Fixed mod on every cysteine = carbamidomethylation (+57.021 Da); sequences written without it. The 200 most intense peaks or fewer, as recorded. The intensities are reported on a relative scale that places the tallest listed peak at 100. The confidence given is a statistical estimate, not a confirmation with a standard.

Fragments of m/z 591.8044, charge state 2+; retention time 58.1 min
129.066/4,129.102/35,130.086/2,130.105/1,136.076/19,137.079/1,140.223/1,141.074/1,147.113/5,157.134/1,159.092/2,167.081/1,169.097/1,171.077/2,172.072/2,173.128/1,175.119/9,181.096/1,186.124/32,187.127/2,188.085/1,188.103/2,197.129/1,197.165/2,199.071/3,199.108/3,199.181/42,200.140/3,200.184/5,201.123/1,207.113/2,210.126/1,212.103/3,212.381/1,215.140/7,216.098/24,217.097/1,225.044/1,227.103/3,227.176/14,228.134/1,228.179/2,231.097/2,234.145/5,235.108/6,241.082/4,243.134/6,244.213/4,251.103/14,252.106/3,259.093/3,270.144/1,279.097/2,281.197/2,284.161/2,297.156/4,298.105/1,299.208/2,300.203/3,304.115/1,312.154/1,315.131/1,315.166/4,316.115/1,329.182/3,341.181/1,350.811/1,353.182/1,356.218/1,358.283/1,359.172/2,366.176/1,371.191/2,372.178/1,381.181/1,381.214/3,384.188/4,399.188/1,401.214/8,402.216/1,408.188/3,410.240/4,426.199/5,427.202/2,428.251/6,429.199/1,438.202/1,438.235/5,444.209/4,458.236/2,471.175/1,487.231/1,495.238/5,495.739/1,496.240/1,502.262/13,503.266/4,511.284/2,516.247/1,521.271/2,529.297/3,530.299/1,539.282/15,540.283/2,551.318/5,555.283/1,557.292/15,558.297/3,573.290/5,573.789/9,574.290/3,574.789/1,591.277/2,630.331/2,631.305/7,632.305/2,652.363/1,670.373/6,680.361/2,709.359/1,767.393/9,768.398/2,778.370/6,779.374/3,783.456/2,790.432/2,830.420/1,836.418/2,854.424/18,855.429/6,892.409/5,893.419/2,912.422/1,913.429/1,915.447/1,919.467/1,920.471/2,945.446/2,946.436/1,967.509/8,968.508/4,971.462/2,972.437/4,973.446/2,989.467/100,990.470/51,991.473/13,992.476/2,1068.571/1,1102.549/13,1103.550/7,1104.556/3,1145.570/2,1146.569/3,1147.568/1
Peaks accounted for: y1 = 147.113, y2 = 234.145, y3 = 381.214, y4 = 438.235, y5 = 551.318, y6 = 680.361, y7 = 767.393, y8 = 854.424, y9 = 967.509, b2 = 216.098, b3 = 329.182, y1-H2O = 129.102, y1-NH3 = 130.086, y8-H2O = 836.418, b2-NH3 = 199.071, b3-NH3 = 312.154, b4-NH3 = 399.188, a2 = 188.103, y1-H2O 13C = 130.105, y7 13C = 768.398, y8 13C = 855.429, y9 13C = 968.508
Matches:
1) TNLSSELGFSK (0.99)
Mods: none
Calculated mass: 1181.5928 Da
Precursor error: +1.2 ppm
Matched intensity: 19%
Cleavages seen: 9 of 10
Organism: Entamoeba histolytica
Measured neutral mass: 1181.594 Da
Stretches of unproven order: T1-N2
Looks chimeric with: ILEEGKIPNFETPER, 3+, precursor 591.31. Ions: y1 = 175.119, b2 = 227.176, b3 = 356.218, y3 = 401.214, y4 = 502.262, y5 = 631.305, b6 = 670.373, y6 = 778.370, b7 = 783.456, y8 = 989.467, y9 = 1102.549

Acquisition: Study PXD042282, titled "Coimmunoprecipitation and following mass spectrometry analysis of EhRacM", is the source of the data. Organism of origin: Entamoeba histolytica HM-1:IMSS. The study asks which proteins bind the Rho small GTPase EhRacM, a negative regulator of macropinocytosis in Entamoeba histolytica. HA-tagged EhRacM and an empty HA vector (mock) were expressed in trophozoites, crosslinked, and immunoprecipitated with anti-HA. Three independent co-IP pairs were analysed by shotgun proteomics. Cleaved with trypsin. The instrument in this experiment was Orbitrap Fusion Lumos.